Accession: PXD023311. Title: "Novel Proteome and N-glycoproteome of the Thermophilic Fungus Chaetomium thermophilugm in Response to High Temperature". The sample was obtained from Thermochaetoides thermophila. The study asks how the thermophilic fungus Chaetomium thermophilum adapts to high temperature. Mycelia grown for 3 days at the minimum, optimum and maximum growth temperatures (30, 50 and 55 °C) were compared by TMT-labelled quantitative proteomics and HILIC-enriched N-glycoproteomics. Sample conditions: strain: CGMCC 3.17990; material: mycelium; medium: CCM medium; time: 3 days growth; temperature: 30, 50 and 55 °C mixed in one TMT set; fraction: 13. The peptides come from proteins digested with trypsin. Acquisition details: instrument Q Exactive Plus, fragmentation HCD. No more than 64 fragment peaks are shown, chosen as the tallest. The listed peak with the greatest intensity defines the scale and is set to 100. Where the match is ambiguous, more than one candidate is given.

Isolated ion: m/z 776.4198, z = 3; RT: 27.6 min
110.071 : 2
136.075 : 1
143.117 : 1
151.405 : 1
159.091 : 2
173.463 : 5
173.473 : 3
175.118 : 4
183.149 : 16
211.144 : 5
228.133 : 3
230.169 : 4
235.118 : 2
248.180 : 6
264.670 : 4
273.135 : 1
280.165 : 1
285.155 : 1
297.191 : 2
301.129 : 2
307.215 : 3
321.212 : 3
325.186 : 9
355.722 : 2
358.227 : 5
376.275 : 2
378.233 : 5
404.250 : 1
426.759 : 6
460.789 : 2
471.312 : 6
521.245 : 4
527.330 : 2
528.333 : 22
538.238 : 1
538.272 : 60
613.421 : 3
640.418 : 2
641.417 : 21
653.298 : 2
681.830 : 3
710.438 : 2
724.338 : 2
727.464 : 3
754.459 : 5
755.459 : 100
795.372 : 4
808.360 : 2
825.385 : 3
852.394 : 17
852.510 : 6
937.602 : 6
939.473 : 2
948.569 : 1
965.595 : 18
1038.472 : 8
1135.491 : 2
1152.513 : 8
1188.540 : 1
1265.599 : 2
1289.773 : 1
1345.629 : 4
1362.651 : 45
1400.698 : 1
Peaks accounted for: 175.118 is y1, 538.272 is y4, 653.298 is y5, 724.338 is y6, 795.372 is y7, 852.394 is y8, 1038.472 is y9, 1152.513 is y10, 1265.599 is y11, 1362.651 is y12, 681.830 is y12^2+, 358.227 is b1, 471.312 is b2, 528.333 is b3, 641.417 is b4, 755.459 is b5, 852.510 is b6, 965.595 is b7, 1289.773 is b10, 521.245 is y4-NH3, 1135.491 is y10-NH3, 1345.629 is y12-NH3, 948.569 is b7-NH3, 613.421 is a4, 727.464 is a5, 937.602 is a7, 183.149 is internal-PI-CO, 211.144 is internal-PI, 228.133 is internal-IN, 235.118 is internal-PH, 273.135 is internal-NW-CO, 285.155 is internal-GIN, 301.129 is internal-NW, 325.186 is internal-INP, 110.071 is imm. H, 159.091 is imm. W, 230.169 is whole tag
Call: (+229.16)-QIGINPIPLNWGAADPHER
Certainty: 99%
PTMs: a TMT 6/10/11-plex tag on the N-terminus
Formula: C102[13C]4H164N29[15N]O29
Error: -0.4 ppm
Bond coverage: 16 of 18
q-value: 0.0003
Measured neutral mass: 2326.238 Da
Residues the ladder does not order: P16-E18